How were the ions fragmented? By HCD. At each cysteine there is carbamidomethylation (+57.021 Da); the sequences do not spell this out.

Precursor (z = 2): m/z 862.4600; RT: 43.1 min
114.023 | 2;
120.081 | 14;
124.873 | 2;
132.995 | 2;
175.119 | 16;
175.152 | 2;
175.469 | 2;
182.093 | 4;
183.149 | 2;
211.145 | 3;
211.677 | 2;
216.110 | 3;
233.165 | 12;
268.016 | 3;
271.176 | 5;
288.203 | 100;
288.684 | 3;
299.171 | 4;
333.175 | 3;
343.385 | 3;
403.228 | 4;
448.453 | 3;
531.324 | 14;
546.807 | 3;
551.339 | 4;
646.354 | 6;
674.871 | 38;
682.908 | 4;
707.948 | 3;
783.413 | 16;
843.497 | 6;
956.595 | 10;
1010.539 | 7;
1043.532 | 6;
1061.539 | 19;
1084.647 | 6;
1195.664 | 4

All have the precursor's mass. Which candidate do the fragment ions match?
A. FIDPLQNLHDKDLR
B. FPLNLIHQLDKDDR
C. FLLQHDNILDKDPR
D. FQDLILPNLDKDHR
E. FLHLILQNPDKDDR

A
Matched fragment ions of the b and y series: 8 for A, 1 for B, 1 for C, 2 for D and 1 for E.

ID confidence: 99%
Interpreted peaks: 120.081 [imm. F]; 175.119 [y1]; 183.149 [int PL-CO]; 211.145 [int PL]; 233.165 [a2]; 271.176 [y2-NH3]; 288.203 [y2]; 403.228 [y3]; 531.324 [y4]; 646.354 [y5]; 674.871 [y11^2]; 783.413 [y6]; 1010.539 [y8]; 1061.539 [b9-NH3]